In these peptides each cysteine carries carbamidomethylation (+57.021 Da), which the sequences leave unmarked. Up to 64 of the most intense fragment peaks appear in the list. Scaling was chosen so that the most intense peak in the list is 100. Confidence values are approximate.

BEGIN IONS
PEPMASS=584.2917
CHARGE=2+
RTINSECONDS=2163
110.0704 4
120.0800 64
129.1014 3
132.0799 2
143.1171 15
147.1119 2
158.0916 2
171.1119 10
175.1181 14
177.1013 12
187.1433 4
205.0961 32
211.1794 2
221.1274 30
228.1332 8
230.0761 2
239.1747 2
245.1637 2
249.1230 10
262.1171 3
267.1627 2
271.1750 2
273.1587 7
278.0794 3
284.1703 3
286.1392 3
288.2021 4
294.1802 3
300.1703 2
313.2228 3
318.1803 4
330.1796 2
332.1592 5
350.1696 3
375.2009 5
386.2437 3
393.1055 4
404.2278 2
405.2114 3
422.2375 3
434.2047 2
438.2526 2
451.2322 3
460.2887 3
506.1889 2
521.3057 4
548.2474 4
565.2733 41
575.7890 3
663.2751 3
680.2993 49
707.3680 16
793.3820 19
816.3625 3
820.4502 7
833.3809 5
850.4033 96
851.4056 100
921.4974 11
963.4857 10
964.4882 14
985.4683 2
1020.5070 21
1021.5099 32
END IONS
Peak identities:
mz,ion
175.1181,y1+ +R
288.2021,y2+ +L
451.2322,y3+ +M(+31.99)
565.2733,y4+ +N
680.2993,y5+ +D
793.3820,y6+ +L
850.4033,y7+ +G
963.4857,y8+ +L
1020.5070,y9+ +G
205.0961,b2+ +FG
318.1803,b3+ +L
375.2009,b4+ +G
158.0916,y1-NH3+
271.1750,y2-NH3+
434.2047,y3-NH3+
548.2474,y4-NH3+
663.2751,y5-NH3+
833.3809,y7-NH3+
300.1703,b3-H2O+
177.1013,a2+
143.1171,GL-CO internal
171.1119,GL internal
228.1332,GLG internal
230.0761,DN internal
278.0794,NM(+31.99) internal
286.1392,GLD internal
393.1055,DNM(+31.99) internal
506.1889,LDNM(+31.99) internal
120.0800,imm(F)
851.4056,y7+ isotope
Proposed peptide: FGLGLDNM(+31.99)LR
Estimated confidence: good
Elemental formula: C50H82N14O16S | Precursor error: -5.6 ppm | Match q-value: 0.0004 | Protein match: Uridine phosphorylase (Fjoh_2837, A5FG12) | Position in protein: 133-142 | Neutral mass: 1166.569 Da | Order not fixed by the main ion series: none

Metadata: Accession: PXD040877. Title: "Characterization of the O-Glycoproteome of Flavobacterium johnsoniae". organism=Flavobacterium johnsoniae UW101. Sample conditions: strain: UW101; material: soluble fraction; extract: SDS-PAGE gel bands, trypsin digest. The digest was prepared with trypsin. MS instrument: Orbitrap Fusion Lumos.